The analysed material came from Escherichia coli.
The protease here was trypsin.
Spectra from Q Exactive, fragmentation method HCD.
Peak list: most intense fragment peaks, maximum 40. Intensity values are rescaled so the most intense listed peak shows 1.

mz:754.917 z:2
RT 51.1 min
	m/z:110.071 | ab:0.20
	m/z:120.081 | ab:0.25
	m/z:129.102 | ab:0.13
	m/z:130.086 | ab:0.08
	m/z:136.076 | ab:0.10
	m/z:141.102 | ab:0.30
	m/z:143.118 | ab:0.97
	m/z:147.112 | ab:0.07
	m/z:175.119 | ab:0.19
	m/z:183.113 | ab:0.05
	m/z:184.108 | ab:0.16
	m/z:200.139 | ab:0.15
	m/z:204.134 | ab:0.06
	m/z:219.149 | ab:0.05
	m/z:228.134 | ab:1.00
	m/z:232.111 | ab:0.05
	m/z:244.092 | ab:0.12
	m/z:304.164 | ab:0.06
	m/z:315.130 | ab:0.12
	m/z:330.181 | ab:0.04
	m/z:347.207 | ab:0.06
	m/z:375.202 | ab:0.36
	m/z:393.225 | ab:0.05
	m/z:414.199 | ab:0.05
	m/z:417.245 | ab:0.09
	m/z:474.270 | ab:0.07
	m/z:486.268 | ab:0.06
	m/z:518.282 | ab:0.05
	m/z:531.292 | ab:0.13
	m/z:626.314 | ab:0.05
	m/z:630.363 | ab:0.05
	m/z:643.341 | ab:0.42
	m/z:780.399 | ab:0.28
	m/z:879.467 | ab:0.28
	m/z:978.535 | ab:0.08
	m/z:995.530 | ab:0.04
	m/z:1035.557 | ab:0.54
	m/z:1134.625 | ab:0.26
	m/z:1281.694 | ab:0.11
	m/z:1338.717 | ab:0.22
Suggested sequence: (cam)-IGFVGVVHPELER
P(correct): 0.90
PTMs: carbamidomethylation on the N-terminus
Chemical formula: C69H109N19O19
Calculated mass: 1507.8147 Da
Matched intensity: 80%
Bond coverage: 11 of 12
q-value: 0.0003
Species: Escherichia coli
Neutral mass: 1507.819 Da
Interpreted peaks: y1 = 175.119, y2 = 304.164, y3 = 417.245, y5 = 643.341, y6 = 780.399, y7 = 879.467, y8 = 978.535, y9 = 1035.557, y9^2 = 518.282, y10 = 1134.625, y11 = 1281.694, y12 = 1338.717, b2 = 228.134, b3 = 375.202, b4 = 474.270, b5 = 531.292, b6 = 630.363, y5-NH3 = 626.314, a1 = 143.118, a2 = 200.139, a3 = 347.207, int. GVVH = 393.225, immonium H = 110.071, immonium F = 120.081